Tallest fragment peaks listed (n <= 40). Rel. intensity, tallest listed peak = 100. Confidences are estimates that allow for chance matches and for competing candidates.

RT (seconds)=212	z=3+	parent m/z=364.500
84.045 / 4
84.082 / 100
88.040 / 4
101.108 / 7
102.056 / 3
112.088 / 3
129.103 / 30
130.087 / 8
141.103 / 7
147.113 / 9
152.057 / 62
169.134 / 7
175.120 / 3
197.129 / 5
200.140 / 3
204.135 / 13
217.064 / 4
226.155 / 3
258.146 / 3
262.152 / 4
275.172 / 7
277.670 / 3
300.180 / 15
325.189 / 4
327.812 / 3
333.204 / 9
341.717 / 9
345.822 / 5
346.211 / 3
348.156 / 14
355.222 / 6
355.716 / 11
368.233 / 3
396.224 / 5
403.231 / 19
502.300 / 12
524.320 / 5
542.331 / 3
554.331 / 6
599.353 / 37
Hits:
- KAEEGDADEK (60%)
Observed mass: 1090.478 Da
Annotation: 84.045: imm. E-H2O, 84.082: imm. K-NH3, 88.040: imm. D, 101.108: a1+, 102.056: imm. E, 129.103: y1-H2O+, 130.087: y1-NH3+, 147.113: y1+, 200.140: b2+, 258.146: y2-H2O+

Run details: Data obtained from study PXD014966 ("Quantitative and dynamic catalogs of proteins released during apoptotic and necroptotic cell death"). Sample source (organism): Homo sapiens. Digestion of the proteins employed trypsin. The data were collected using HCD fragmentation.